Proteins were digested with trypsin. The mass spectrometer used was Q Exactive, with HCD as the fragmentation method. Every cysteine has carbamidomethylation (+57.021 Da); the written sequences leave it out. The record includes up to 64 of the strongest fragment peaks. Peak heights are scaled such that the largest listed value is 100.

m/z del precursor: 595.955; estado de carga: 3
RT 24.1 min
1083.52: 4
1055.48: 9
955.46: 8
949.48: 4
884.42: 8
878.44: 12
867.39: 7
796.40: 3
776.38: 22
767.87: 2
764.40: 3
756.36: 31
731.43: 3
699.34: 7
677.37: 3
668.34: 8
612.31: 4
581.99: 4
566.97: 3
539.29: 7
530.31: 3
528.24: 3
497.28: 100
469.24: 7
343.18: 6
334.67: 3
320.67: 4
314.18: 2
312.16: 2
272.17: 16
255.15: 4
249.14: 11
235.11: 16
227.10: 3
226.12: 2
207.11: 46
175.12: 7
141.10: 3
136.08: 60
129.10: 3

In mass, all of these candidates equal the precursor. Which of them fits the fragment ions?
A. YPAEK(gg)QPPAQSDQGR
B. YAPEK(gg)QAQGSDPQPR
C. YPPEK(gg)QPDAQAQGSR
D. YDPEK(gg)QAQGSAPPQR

Best fit: B
Looking at matched b and y ions, we get 3 for A, 12 for B, 1 for C and 3 for D.

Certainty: 0.99
Labelled peaks: 136.08: Y immonium, 175.12: y1, 207.11: a2, 226.12: internal PQ, 227.10: internal PE, 235.11: b2, 249.14: y4^2+, 255.15: y2-17, 272.17: y2, 469.24: internal PEK(gg), 497.28: y4, 612.31: y5, 668.34: internal PEK(gg)QA, 699.34: y6, 756.36: y7, 767.87: y13-17^2+, 776.38: y13^2+, 867.39: y8-17, 884.42: y8, 955.46: y9, 1083.52: y10